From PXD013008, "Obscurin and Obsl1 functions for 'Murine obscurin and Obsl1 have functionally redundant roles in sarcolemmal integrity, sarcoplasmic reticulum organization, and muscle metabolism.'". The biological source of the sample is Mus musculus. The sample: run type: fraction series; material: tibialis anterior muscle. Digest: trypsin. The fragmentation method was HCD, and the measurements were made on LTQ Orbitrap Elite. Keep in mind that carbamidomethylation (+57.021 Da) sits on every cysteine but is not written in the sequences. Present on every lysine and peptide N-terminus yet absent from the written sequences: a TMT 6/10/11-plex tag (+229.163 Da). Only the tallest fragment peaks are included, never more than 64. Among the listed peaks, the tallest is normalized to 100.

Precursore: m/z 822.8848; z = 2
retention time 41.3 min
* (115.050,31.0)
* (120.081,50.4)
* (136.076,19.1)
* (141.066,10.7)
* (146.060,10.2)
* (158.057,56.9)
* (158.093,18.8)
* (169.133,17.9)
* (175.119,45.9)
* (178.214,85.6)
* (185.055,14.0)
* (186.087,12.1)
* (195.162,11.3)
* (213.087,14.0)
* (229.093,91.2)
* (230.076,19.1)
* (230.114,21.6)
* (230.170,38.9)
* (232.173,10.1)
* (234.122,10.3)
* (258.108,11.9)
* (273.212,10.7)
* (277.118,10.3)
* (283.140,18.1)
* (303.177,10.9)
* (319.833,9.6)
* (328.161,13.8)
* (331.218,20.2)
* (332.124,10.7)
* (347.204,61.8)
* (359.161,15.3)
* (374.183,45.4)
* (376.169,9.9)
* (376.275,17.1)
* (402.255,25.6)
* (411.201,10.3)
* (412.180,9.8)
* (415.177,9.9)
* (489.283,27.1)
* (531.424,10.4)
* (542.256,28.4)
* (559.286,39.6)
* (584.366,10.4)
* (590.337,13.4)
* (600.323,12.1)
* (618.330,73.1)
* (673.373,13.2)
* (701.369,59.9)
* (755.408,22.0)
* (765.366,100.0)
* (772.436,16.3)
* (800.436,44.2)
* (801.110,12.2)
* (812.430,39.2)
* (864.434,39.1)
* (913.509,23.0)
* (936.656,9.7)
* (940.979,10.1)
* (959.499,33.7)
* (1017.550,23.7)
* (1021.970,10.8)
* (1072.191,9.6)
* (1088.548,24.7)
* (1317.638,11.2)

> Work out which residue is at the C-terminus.
That is serine (S).

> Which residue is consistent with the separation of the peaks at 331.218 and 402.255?
Delta = 71.037; match: alanine (A) (residue mass 71.037).

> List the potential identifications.
TASEM(ox)VLADDNFS
Conf.: confident

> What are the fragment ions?
331.218: b1
402.255: b2
489.283: b3
618.330: b4
765.366: b5
864.434: b6
600.323: b4-H2O
701.369: b5-CH4SO
800.436: b6-CH4SO
959.499: b7-H2O
590.337: a4
120.081: immonium F
230.170: tag ion

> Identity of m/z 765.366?
That peak, m/z 765.366, is b5: the first 5 residues (TASEM), charge 1+.